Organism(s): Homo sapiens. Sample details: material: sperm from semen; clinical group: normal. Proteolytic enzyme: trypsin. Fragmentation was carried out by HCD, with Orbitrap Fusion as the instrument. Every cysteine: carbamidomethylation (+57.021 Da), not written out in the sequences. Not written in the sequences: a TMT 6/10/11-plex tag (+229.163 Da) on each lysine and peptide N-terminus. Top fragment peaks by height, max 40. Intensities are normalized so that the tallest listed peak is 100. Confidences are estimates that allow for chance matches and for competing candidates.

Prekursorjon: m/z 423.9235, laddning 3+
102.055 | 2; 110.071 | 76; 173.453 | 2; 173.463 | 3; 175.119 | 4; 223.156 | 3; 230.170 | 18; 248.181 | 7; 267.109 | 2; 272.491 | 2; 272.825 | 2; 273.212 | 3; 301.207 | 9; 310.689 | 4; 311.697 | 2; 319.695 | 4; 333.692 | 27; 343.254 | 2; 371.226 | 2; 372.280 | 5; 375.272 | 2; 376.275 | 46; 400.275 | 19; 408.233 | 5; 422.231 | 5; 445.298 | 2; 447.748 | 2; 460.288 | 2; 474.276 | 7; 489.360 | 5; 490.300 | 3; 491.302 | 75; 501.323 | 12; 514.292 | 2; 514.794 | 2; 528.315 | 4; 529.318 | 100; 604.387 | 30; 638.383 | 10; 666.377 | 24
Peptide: FAAFIDK (0.80); or other (0.20)
Observed mass: 1268.749 Da
Identified fragments:
- cleaved tag, 230.170
- y1, 376.275
- y2-NH3, 474.276
- y2, 491.302
- y3, 604.387
- a4, 638.383
- b4, 666.377